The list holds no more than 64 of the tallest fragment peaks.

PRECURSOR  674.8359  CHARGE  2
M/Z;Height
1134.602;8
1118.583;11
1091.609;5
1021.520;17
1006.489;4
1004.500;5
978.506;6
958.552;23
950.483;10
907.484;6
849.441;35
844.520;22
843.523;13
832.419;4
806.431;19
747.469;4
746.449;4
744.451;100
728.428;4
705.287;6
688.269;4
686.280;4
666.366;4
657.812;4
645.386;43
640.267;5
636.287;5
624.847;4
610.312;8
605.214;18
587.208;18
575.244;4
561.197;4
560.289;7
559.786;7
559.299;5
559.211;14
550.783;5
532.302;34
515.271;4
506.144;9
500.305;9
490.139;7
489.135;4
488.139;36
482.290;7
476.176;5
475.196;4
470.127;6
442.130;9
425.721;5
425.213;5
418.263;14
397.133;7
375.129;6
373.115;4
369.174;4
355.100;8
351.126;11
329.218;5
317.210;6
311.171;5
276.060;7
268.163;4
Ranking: {"ETC[+57.0215]DVVINTLGK": 0.99}
Modified residues: carbamidomethylation on C3 | Bonds covered: 9 of 11 | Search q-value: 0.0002 | Measured neutral mass: 1347.657 Da
Ion assignments: 317.210 y3+ +LGK, 418.263 y4+ +T, 532.302 y5+ +N, 645.386 y6+ +I, 744.451 y7+ +V, 843.523 y8+ +V, 958.552 y9+ +D, 1118.583 y10+ +C[+57.0215], 559.786 y10++, 610.312 y11++ +T, 506.144 b4+, 605.214 b5+ +V, 515.271 y5-NH3+, 550.783 y10-H2O++, 373.115 b3-H2O+, 488.139 b4-H2O+, 587.208 b5-H2O+, 686.280 b6-H2O+, 276.060 int. C[+57.0215]D, 375.129 int. C[+57.0215]DV, 476.176 int. TC[+57.0215]DV, 560.289 y10++ iso1

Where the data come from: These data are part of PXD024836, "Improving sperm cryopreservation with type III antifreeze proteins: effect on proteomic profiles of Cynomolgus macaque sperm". Experimental condition: organism: Macaca fascicularis; material: sperm. Proteins were cut into peptides with trypsin. MS instrument: timsTOF Pro.